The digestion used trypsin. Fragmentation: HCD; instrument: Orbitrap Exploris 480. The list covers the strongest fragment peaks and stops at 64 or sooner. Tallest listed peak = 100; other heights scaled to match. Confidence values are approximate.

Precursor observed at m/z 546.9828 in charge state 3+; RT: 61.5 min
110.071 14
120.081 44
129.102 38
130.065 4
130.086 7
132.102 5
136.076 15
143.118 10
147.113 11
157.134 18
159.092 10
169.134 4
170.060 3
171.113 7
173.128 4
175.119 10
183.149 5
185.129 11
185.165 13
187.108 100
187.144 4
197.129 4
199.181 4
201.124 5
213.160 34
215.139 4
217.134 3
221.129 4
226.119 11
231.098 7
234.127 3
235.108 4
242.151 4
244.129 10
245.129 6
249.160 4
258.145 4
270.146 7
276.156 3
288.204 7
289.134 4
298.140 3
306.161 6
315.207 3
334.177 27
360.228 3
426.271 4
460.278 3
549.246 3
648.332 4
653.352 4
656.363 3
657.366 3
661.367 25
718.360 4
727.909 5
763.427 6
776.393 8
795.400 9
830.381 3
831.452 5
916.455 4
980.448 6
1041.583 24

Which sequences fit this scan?
* IAGIDKPILEEALEK, probability 0.99

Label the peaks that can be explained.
{"147.113": "y1", "276.156": "y2", "460.278": "y4", "718.360": "y6", "831.452": "y7", "1041.583": "y9", "727.909": "y13++", "763.427": "y14++", "185.129": "b2", "242.151": "b3", "129.102": "y1-H2O", "130.086": "y1-NH3", "258.145": "y2-H2O", "157.134": "a2"}

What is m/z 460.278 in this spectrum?
The ion observed at m/z 460.278 is y4. It represents the last 4 residues (ALEK), charge 1+.

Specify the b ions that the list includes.
b2 and b3.

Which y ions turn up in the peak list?
y1, y2, y4, y6, y7, y9, y13 and y14.

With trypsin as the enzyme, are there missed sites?
No site was missed.